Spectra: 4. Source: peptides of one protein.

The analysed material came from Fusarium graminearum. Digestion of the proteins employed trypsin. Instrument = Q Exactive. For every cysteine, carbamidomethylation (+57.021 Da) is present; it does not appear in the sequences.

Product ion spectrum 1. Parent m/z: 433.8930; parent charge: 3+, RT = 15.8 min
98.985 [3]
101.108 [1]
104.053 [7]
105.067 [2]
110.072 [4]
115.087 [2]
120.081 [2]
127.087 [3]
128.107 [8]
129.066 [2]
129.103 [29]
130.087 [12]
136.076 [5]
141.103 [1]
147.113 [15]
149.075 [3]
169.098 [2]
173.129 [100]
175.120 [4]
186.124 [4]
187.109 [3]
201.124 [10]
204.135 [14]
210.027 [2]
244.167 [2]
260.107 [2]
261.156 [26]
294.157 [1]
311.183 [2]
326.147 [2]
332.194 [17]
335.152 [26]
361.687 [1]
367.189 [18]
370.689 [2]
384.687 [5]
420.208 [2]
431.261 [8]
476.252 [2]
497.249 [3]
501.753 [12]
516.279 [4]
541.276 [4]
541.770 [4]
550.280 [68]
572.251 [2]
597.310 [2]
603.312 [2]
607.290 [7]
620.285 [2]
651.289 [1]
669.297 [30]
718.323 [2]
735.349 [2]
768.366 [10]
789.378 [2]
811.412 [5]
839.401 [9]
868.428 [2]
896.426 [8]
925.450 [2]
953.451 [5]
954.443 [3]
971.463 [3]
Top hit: SIPGRGEGDVAGGK
P(correct): 99%
Other candidates: none
Assignments:
101.108: immonium K
129.066: AG internal
129.103: y1-18
130.087: y1-17
147.113: y1
173.129: a2
186.124: y2-18
187.109: y2-17
201.124: b2
204.135: y2
261.156: y3
311.183: PGR internal
332.194: y4
367.189: y12(3+)
431.261: y5
497.249: PGRGE internal
501.753: y11(2+)
541.276: y12-18(2+)
541.770: y12-17(2+)
550.280: y12(2+)
603.312: y7
789.378: y9

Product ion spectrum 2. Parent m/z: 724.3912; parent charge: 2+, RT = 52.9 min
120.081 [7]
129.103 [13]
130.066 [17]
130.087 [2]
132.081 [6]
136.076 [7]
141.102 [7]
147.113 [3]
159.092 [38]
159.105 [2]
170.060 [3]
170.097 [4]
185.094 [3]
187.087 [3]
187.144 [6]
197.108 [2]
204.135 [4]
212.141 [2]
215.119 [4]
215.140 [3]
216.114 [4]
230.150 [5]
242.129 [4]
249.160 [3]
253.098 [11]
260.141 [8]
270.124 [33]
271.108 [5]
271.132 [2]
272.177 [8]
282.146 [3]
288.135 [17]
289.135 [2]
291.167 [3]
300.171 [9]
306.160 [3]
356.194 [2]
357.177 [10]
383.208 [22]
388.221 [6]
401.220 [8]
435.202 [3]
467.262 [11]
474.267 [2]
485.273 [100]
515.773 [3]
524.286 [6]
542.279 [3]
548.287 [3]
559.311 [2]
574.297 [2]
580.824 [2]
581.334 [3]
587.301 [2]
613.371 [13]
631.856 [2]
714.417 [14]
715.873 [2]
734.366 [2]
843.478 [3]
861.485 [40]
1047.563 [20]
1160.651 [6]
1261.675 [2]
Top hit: WTLWFTKPPSGK
P(correct): 99%
Other candidates: none
Assignments:
120.081: immonium F
129.103: y1-18
130.087: y1-17
147.113: y1
159.092: immonium W
185.094: PS internal
187.144: TL-28 internal
204.135: y2
212.141: TK-18 internal
215.140: TL internal
230.150: TK internal
260.141: a2
270.124: b2-18
272.177: LW-28 internal
282.146: PPS internal
288.135: b2
291.167: y3
300.171: LW internal
383.208: b3-18
388.221: y4
401.220: b3
435.202: WFT internal
467.262: y5-18
485.273: y5
515.773: y9-17(2+)
524.286: y9(2+)
548.287: TLWF internal
580.824: y10(2+)
587.301: b4
613.371: y6
714.417: y7
715.873: parent-17(2+)
734.366: b5
843.478: y8-18
861.485: y8
1047.563: y9
1160.651: y10

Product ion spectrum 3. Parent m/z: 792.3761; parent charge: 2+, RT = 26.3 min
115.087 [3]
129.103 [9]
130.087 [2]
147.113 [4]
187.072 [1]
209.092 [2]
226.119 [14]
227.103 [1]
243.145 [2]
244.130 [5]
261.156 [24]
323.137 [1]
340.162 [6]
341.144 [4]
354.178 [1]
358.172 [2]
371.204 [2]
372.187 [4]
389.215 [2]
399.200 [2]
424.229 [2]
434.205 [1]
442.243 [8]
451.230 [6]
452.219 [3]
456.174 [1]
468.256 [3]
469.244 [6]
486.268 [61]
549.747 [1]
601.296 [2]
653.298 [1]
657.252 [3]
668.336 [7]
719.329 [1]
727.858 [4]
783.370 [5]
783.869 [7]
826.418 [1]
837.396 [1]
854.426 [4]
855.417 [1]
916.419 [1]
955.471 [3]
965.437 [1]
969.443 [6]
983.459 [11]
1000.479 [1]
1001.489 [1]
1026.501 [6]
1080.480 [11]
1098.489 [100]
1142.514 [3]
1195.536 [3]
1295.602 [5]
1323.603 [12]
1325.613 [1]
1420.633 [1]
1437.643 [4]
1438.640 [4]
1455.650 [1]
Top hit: EGVRPEWEDPQNK
P(correct): 99%
Other candidates: none
Assignments:
129.103: y1-18
130.087: y1-17
147.113: y1
187.072: b2
209.092: PE-18 internal
226.119: PQ internal
227.103: PE internal
243.145: y2-18
244.130: y2-17
261.156: y2
340.162: PQN internal
341.144: DPQ internal
371.204: y3-18
372.187: y3-17
389.215: y3
424.229: b4-18
442.243: b4
468.256: y4-18
469.244: y4-17
486.268: y4
549.747: b9(2+)
601.296: y5
653.298: b11-18(2+)
657.252: PEWED internal
668.336: b6
719.329: b12(2+)
727.858: y12(2+)
783.370: parent-18(2+)
783.869: parent-17(2+)
826.418: a7
837.396: b7-17
854.426: b7
916.419: y7
955.471: a8
983.459: b8
1080.480: b9-18
1098.489: b9
1142.514: y9
1195.536: b10
1295.602: a11
1323.603: b11
1437.643: b12
1438.640: b12 M+1

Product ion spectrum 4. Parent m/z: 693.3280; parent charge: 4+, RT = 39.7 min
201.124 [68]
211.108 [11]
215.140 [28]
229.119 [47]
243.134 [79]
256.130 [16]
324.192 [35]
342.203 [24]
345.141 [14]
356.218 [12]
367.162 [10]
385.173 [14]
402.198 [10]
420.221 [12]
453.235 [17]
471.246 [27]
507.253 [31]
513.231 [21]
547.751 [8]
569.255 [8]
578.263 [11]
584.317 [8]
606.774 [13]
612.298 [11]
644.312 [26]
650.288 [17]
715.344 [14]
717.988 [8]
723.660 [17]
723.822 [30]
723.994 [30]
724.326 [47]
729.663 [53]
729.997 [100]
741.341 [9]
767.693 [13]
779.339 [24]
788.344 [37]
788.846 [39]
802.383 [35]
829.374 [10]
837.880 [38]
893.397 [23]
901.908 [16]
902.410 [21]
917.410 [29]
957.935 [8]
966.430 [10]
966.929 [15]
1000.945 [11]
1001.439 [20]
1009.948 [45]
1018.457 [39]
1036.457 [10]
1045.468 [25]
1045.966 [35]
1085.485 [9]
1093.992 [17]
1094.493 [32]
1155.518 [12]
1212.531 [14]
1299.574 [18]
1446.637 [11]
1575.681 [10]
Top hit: EVLELPASEQVEFSGHTDSAHSGSTR
P(correct): 99%
Other candidates: none
Assignments:
201.124: a2
211.108: b2-18
215.140: LE-28 internal
229.119: b2
243.134: LE internal
256.130: PAS internal
324.192: b3-18
342.203: b3
345.141: SEQ internal
356.218: LEL internal
385.173: PASE internal
420.221: y4
453.235: b4-18
471.246: b4
507.253: y5
513.231: PASEQ internal
569.255: y11-18(2+)
578.263: y11(2+)
606.774: y12(2+)
612.298: PASEQV internal
644.312: y6
650.288: y13(2+)
715.344: y7
723.822: y14(2+)
724.326: y14(2+) M+1
729.663: y21(3+)
729.997: y21(3+) M+1
779.339: y15-18(2+)
788.344: y15(2+)
788.846: y15(2+) M+1
802.383: y8
837.880: y16(2+)
893.397: y17-17(2+)
901.908: y17(2+)
902.410: y17(2+) M+1
917.410: y9
966.430: y18(2+)
966.929: y18(2+) M+1
1000.945: y19-18(2+)
1001.439: y10-17
1009.948: y19(2+)
1018.457: y10
1036.457: y20-18(2+)
1045.468: y20(2+)
1045.966: y20(2+) M+1
1085.485: y21-17(2+)
1093.992: y21(2+)
1094.493: y21(2+) M+1
1155.518: y11
1212.531: y12
1299.574: y13
1446.637: y14
1575.681: y15

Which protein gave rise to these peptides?
Uncharacterized protein (FUG_LOCUS431643, A0A2H3FS21, Gibberella zeae).

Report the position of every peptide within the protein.
WTLWFTKPPSGK (58-69), EGVRPEWEDPQNK (113-125), SIPGRGEGDVAGGK (190-203), EVLELPASEQVEFSGHTDSAHSGSTR (223-248).

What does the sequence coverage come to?
The covered part amounts to 65 of 255 residues (25%).